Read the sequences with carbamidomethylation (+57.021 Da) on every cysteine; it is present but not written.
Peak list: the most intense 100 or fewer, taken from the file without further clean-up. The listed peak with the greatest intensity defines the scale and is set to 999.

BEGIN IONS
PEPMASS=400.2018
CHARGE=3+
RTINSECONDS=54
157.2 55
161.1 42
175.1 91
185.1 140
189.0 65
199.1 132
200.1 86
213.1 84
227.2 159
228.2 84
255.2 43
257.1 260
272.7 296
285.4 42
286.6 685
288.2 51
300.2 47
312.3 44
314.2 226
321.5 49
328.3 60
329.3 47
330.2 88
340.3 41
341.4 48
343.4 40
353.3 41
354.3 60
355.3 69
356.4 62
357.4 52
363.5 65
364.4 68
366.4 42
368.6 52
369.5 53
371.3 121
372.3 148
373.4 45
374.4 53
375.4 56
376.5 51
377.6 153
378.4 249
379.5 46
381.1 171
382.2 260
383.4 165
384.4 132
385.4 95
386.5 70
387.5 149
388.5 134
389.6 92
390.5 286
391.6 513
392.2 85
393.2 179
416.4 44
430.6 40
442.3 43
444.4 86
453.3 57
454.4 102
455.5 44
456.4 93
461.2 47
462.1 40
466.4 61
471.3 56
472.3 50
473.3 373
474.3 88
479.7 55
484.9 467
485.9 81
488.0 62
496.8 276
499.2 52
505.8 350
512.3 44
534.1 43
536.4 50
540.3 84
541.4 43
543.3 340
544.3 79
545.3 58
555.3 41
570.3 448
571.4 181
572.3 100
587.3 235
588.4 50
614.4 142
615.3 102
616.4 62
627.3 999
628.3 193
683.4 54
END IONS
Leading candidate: GMVNAVSFM[+15.9949]VK
Estimated confidence: 0.99
Formula: C52H87N13O15S2; Calculated mass: 1197.5886 Da; Mass error: -4.2 ppm; Matched intensity: 27%; Bond coverage: 6 of 10; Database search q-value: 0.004; Observed mass: 1197.584 Da; Order not shown by the fragments: G1-M2, N4-A5, M9-K11
Matched peaks: 189.0 = b2, 286.6 = b6²⁺, 288.2 = b3, 314.2 = y5²⁺, 330.2 = b7²⁺, 393.2 = y3, 456.4 = y8²⁺, 473.3 = b5, 474.3 = b5 iso1, 505.8 = y9²⁺, 540.3 = y4, 627.3 = y5, 628.3 = y5 iso1

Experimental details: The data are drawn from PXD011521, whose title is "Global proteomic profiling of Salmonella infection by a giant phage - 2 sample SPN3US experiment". Proteolysis: trypsin. MS/MS acquired on LTQ Orbitrap Velos. Expect fragment mass errors of up to 0.5 m/z.